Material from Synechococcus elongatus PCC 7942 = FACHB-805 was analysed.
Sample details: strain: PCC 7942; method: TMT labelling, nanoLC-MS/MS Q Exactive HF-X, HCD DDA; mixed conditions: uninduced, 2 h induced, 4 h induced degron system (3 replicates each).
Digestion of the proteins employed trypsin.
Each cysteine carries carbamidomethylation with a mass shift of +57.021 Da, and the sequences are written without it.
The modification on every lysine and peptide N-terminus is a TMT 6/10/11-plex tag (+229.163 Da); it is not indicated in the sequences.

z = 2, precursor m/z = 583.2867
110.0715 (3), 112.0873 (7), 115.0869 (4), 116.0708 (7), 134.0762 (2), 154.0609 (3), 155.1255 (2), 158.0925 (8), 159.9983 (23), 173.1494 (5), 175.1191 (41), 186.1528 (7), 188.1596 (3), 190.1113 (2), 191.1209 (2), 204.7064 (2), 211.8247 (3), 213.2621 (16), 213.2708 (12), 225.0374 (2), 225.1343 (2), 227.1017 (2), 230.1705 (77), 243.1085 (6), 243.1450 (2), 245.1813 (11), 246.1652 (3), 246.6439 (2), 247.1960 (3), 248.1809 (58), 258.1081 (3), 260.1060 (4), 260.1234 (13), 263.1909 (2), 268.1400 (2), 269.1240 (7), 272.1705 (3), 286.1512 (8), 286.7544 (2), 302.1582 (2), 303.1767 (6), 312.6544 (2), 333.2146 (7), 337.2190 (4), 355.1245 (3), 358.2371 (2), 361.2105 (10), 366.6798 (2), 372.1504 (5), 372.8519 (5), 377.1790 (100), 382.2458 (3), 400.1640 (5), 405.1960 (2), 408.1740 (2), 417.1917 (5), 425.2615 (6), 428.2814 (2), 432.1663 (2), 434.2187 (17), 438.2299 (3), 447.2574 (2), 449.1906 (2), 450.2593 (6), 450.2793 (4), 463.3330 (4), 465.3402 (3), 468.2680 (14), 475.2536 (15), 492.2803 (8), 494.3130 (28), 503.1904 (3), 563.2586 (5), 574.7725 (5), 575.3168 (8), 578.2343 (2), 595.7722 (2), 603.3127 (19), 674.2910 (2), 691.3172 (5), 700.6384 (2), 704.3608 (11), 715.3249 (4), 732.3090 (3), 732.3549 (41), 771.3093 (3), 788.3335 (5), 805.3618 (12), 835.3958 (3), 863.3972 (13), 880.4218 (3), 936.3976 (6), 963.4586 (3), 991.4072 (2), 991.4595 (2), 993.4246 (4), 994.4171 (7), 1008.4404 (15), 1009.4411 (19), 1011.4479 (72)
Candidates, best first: {"MNQEMQR": "high, 99%"}
Modifications: only the fixed ones
Molecular formula: C43[13C]4H81N14[15N]O15S2
Protein match: Ferredoxin--NADP reductase (Synpcc7942_0978, Q31PL1)
Species: Synechococcus elongatus
Observed mass: 1164.559 Da
Order taken from the database: none
Marked peaks: 112.0873 = R-NH3 immonium, 158.0925 = y1-NH3, 175.1191 = y1, 230.1705 = intact tag, 286.1512 = y2-NH3, 303.1767 = y2, 333.2146 = a1, 361.2105 = b1, 372.1504 = NQE internal, 417.1917 = y3-NH3, 434.2187 = y3, 447.2574 = a2, 475.2536 = b2, 503.1904 = NQEM internal, 563.2586 = y4, 574.7725 = precursor-NH3^2, 575.3168 = a3, 603.3127 = b3, 674.2910 = y5-NH3, 691.3172 = y5, 704.3608 = a4, 715.3249 = b4-NH3, 732.3549 = b4, 788.3335 = y6-NH3, 805.3618 = y6, 835.3958 = a5, 863.3972 = b5, 963.4586 = a6, 991.4595 = b6